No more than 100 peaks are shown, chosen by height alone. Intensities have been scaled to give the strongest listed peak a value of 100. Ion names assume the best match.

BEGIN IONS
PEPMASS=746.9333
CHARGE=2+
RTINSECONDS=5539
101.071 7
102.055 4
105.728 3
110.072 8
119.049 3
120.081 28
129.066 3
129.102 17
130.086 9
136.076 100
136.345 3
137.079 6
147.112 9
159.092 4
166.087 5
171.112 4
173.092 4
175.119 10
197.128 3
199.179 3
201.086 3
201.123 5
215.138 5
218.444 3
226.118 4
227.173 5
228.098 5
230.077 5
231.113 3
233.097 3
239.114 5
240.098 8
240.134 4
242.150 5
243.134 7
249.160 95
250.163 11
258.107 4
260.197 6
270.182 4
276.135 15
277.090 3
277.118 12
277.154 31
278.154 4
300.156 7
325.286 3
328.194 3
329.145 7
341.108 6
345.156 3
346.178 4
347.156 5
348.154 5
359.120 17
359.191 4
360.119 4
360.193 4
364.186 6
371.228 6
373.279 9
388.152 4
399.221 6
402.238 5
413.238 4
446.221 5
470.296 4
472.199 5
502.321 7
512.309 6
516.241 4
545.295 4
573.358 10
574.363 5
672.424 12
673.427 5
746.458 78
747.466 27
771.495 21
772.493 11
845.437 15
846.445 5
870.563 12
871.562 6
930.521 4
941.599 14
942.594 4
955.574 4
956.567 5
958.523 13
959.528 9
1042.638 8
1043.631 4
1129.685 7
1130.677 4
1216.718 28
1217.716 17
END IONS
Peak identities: [(102.055, "immonium E"), (129.102, "y_1-H2O"), (130.086, "y_1-NH3"), (136.076, "immonium Y"), (137.079, "immonium Y M+1"), (147.112, "y_1"), (171.112, "AV internal"), (173.092, "TA internal"), (199.179, "LL-CO internal"), (201.086, "AE internal"), (201.123, "LS internal"), (215.138, "EL-CO internal"), (227.173, "LL internal"), (243.134, "EL internal"), (249.160, "a_2"), (250.163, "a_2 M+1"), (260.197, "y_2"), (270.182, "AVV internal"), (277.154, "b_2"), (300.156, "VAE internal"), (346.178, "b_3-H2O"), (347.156, "SSTA internal"), (359.191, "STAV internal"), (364.186, "b_3"), (371.228, "TAVV internal"), (373.279, "y_3"), (399.221, "VVAE internal"), (413.238, "VAEL internal"), (502.321, "y_4"), (573.358, "y_5"), (574.363, "y_5 M+1"), (672.424, "y_6"), (673.427, "y_6 M+1"), (771.495, "y_7"), (772.493, "y_7 M+1"), (870.563, "y_8"), (871.562, "y_8 M+1"), (941.599, "y_9"), (942.594, "y_9 M+1"), (1042.638, "y_10"), (1129.685, "y_11"), (1216.718, "y_12"), (1217.716, "y_12 M+1")]
Best candidate: YLSSTAVVVAELLK
Reliability: 99%
Elemental formula: C69H117N15O21; Theoretical neutral mass: 1491.8548 Da; Explained intensity: 57%; Species: Homo sapiens; Neutral mass: 1491.852 Da

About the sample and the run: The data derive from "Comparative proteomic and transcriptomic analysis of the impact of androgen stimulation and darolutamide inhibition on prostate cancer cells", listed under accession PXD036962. The sample derives from Homo sapiens. Androgen-sensitive VCaP prostate cancer cells were stimulated with the synthetic androgen R1881 and treated with the AR antagonist darolutamide, and profiled by label-free proteomics at two time points. The study compares protein responses with transcript responses to androgen stimulation and AR inhibition. Sample conditions: strain: VCaP; material: prostate cancer cell line. The protease here was trypsin. Spectra from Q Exactive Plus, fragmentation method HCD.